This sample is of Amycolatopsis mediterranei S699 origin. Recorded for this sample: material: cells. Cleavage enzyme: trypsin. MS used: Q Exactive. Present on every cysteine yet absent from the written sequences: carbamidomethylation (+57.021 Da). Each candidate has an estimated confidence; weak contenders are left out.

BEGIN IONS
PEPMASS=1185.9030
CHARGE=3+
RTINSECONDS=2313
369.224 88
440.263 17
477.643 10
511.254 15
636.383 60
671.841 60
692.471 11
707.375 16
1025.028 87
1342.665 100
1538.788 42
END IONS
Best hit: GSSTASASAGQVSNSQSPPSGATPVPSAGSSGYPVAPPR, 60%
Measured neutral mass: 3554.687 Da
Matched peaks: y14 1342.67, y3 369.22, y22(2+) 1025.03, y14(2+) 671.84, y6 636.38, y16 1538.79, y4 440.26, int. PPSGAT 511.25